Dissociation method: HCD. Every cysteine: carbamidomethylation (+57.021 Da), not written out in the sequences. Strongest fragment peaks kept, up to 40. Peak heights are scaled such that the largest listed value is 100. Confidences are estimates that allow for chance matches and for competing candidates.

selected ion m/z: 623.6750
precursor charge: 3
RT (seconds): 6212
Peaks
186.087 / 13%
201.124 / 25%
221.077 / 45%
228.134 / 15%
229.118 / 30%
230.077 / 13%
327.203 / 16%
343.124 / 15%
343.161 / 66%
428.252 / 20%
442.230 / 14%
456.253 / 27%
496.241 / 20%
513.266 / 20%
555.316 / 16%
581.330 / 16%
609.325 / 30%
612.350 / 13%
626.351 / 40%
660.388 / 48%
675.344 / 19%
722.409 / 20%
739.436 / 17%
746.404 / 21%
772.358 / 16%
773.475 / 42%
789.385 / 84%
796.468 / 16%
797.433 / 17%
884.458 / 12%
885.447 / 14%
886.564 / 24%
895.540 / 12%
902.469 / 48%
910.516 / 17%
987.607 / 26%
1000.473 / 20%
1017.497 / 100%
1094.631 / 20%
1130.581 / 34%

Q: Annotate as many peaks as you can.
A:
y2+	221.077
y6+	675.344
y7+	789.385
y8+	902.469
y9+	1017.497
y10+	1130.581
b2+	229.118
b3+	343.161
b5+	555.316
b6+	626.351
b7+	739.436
y7-NH3+	772.358
y8-H2O+	884.458
y8-NH3+	885.447
y9-NH3+	1000.473
b6-NH3+	609.325
b7-NH3+	722.409
a2+	201.124
GQ internal	186.087
NL internal	228.134
DN internal	230.077
NLV internal	327.203
DNLV internal	442.230

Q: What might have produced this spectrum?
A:
1. LDNLVAILDINRLGQSD | high, 99%

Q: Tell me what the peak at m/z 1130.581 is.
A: That's y10+ at m/z 1130.581, in other words the last 10 residues (LDINRLGQSD), charge 1+.